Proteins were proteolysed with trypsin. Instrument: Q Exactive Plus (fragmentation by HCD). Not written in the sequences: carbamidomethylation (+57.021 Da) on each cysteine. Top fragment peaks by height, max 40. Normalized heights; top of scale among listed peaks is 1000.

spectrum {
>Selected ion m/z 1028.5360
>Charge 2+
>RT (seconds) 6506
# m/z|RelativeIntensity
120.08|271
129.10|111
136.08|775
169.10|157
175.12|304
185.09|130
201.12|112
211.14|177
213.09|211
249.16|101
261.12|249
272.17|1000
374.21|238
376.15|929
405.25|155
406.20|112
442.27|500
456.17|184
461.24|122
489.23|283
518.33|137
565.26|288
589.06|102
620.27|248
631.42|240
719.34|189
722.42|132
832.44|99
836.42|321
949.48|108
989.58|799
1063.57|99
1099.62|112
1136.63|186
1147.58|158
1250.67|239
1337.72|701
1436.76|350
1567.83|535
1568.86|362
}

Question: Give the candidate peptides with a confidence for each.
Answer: DPYIMVSNFPGIVTSFIR, 0.99

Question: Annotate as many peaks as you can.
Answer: 120.08: imm F, 136.08: imm Y, 175.12: y1, 185.09: a2, 201.12: internal-VT, 213.09: b2, 261.12: internal-PY, 374.21: internal-PYI, 376.15: b3, 461.24: a4, 489.23: b4, 620.27: b5, 719.34: b6, 722.42: y6, 989.58: y9, 1136.63: y10, 1337.72: y12, 1567.83: y14